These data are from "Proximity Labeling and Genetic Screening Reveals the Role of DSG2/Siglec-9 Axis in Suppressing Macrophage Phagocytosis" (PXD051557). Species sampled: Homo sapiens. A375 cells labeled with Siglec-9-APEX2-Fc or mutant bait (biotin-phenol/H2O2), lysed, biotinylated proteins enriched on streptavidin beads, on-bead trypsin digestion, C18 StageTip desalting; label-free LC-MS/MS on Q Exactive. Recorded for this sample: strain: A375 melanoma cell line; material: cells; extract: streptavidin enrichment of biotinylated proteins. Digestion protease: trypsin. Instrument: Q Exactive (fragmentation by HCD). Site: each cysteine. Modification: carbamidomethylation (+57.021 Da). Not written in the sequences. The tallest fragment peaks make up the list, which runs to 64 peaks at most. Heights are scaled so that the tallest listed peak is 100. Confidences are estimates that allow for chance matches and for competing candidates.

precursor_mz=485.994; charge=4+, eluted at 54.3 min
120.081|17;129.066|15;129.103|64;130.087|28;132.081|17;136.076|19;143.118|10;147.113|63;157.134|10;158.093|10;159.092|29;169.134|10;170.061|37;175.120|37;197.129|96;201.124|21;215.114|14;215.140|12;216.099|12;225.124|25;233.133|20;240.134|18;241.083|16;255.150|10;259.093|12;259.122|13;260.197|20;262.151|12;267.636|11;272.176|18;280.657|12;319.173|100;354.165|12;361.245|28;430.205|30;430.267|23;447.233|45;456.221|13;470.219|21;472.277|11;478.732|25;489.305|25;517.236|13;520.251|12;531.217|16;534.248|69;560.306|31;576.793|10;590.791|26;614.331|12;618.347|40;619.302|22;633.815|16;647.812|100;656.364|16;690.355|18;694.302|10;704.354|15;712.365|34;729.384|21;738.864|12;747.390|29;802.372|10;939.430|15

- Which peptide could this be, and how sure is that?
  SGDRN(deam)GLTHQLGGLSQGSR (probable)

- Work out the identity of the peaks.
  319.173 y3 | 647.812 b13^2 | 534.248 b10^2 | 447.233 y4 | 175.120 y1 | 430.205 y4-17 | 590.791 b11^2 | 619.302 b12^2 | 470.219 b9^2 | 531.217 b5 | 704.354 b14^2 | 939.430 b9 | 215.114 y4-18^2 | 259.122 y5-17^2 | 517.236 y5-17 | 262.151 y2 | 738.864 b15-18^2 | 267.636 y5^2 | 158.093 y1-17 | 802.372 b8

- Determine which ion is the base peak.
  The peak at m/z 319.173 belongs to y3, i.e. the last 3 residues (GSR), charge 1+.

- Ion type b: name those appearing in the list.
  b5, b8, b9, b10, b11, b12, b13 and b14.

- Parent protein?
  NF-kappa-B-activating protein (NKAP, Q8N5F7), residues 50 to 68.